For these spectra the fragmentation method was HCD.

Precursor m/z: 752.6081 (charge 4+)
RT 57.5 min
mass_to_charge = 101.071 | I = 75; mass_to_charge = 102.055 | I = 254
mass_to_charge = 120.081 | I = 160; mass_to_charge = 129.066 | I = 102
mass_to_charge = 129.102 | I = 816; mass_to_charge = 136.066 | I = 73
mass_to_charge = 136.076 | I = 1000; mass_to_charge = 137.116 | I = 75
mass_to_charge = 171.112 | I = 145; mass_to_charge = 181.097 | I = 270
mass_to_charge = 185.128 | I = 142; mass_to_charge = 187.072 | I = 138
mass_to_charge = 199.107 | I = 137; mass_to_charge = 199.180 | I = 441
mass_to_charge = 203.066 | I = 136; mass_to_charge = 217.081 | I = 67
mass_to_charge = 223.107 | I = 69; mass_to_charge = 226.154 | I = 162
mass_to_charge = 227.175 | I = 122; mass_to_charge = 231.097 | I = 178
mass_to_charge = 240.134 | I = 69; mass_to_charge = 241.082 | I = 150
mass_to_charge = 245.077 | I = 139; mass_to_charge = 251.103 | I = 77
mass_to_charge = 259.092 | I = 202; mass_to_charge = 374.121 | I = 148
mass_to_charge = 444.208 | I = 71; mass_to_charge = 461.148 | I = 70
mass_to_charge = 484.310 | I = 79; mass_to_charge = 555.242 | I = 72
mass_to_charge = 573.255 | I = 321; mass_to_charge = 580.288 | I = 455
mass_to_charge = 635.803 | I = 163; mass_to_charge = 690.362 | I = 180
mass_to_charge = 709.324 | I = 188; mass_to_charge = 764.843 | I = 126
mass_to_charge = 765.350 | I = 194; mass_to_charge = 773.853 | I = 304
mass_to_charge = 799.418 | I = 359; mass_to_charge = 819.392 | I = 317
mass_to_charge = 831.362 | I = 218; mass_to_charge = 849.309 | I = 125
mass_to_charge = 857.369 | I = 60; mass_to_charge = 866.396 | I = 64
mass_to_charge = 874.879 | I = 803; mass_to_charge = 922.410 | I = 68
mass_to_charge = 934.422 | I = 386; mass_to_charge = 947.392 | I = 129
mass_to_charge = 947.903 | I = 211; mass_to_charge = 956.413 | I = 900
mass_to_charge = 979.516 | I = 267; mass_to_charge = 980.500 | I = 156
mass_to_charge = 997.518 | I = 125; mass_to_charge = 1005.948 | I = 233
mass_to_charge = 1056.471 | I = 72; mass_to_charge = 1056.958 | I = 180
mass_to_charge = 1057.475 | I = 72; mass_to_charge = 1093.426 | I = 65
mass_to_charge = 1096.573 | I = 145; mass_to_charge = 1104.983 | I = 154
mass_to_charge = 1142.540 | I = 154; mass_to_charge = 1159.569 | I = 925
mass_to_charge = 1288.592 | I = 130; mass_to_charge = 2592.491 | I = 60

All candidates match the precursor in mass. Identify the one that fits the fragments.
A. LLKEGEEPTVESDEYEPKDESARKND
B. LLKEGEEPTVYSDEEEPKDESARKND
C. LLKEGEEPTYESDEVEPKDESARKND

Answer: B (LLKEGEEPTVYSDEEEPKDESARKND).

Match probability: 99%
Fragment assignments:
136.076: imm(Y)
1159.569: y10
956.413: y16²⁺
874.879: y15²⁺
580.288: y10²⁺
199.180: a2
934.422: y8
799.418: b7
819.392: y7
773.853: y13²⁺
181.097: internal PT-H2O
979.516: b9-H2O
102.055: imm(E)
1005.948: y17²⁺
831.362: y14²⁺
947.903: y16-NH3²⁺
259.092: internal EE
765.350: y13-NH3²⁺
709.324: y12²⁺
690.362: y6
231.097: internal EE-CO
635.803: y11-H2O²⁺
226.154: internal PK
980.500: b9-NH3
1104.983: y19²⁺
1142.540: y10-NH3
241.082: internal EE-H2O
374.121: internal DEE
171.112: internal PT-CO
1096.573: b10
245.077: internal DE
187.072: internal EG
199.107: internal PT
203.066: internal SD
1288.592: y11
947.392: y16-H2O²⁺
764.843: y13-H2O²⁺
997.518: b9
227.175: b2
484.310: b4
251.103: internal YS
1056.471: y18²⁺
444.208: internal KEGE
461.148: internal SDEE
223.107: internal YS-CO
217.081: internal ES